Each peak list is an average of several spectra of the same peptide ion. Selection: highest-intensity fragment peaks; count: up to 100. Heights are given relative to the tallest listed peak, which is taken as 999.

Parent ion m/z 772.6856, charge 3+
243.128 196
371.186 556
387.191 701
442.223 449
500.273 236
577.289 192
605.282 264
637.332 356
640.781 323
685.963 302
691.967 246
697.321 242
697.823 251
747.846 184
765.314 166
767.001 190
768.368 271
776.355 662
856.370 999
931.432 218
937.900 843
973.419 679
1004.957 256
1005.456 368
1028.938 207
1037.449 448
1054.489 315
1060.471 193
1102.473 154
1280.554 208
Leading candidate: LEQAYC(+57.02)GTIGYEYMHIPDR [99%]
Chemical formula: C102H150N26O32S2
Theoretical neutral mass: 2315.0351 Da
Intensity explained: 87%
Backbone bonds with an ion: 14 of 18
Stretches of unproven order: L1-E2, G10-Y11, P17-R19
Peak labels: y3 387.191, y4 500.273, y5 637.332, y6 768.368, y7 931.432, y8 1060.471, y10 1280.554, y10++ 640.781, y11++ 697.321, y12++ 747.846, y13++ 776.355, y14++ 856.370, y15++ 937.900, y16++ 973.419, y17++ 1037.449, y17+++ 691.967, b2 243.128, b3 371.186, b4 442.223, b5 605.282, b6 765.314, y17-NH3++ 1028.938, a5 577.289, p-NH3+++ 767.001, y11++ M+1 697.823

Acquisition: Origin (species): Zea mays. Fragmentation mode: CID.